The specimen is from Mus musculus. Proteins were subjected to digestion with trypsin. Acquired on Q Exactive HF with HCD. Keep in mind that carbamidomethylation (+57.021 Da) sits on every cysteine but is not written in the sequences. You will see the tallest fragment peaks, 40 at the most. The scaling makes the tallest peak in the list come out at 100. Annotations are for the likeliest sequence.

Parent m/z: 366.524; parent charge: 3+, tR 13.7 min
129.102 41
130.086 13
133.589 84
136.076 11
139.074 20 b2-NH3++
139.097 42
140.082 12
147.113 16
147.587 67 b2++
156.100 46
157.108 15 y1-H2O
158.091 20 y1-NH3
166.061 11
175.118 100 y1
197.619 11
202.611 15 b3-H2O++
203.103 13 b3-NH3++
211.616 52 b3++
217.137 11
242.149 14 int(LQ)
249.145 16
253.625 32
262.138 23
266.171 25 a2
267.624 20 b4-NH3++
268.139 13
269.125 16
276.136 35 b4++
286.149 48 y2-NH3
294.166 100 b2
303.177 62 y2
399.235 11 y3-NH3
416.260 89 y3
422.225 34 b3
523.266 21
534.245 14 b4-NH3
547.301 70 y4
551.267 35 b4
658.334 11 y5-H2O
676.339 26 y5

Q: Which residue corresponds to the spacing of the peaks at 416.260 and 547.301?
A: It works out to 131.041, which fits methionine (M) (residue mass 131.040).

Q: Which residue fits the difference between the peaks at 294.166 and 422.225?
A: The spacing of 128.059 matches glutamine (Q), whose residue mass is 128.059.

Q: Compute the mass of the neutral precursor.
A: The expression (m/z − 1.00728) × 3 evaluates to 1096.550 Da.

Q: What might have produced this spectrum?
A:
#1 RHQEMLQR, probability 0.99

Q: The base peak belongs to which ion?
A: The ion b2 accounts for m/z 294.166: the first 2 residues (RH), charge 1+.

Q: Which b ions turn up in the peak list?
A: b2, b3 and b4.

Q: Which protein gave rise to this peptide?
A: Inner centromere protein (Incenp, Q9WU62), residues 633 to 640.

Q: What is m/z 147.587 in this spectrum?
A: The peak at m/z 147.587 is assigned to b2++, which represents the first 2 residues (RH), charge 2+.